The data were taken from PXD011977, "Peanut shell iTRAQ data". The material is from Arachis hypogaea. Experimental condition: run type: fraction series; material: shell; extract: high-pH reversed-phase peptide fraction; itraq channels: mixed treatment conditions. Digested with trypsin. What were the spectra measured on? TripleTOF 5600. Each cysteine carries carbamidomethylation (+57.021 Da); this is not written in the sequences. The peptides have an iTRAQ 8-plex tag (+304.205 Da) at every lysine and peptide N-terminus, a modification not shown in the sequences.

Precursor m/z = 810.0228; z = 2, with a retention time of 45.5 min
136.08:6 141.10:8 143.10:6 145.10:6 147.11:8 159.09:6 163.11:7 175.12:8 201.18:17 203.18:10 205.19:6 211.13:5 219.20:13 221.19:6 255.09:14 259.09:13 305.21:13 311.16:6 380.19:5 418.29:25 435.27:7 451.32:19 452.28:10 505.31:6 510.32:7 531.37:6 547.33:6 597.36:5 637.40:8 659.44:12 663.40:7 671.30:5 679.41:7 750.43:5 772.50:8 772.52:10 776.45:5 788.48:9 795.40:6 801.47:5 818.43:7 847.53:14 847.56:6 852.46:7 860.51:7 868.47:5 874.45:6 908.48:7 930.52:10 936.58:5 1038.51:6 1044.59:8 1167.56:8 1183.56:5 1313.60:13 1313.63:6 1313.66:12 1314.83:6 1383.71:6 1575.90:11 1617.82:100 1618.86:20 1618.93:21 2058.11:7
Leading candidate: ILQIPLWK
Confidence: 0.99
Modifications: only the fixed ones | Backbone bonds with an ion: 6 of 7 | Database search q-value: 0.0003 | Measured neutral mass: 1618.031 Da
Fragment assignments:
418.29: b1
451.32: y1
847.53: y4
659.44: b3
772.52: b4
637.40: y2
531.37: b2
159.09: immonium W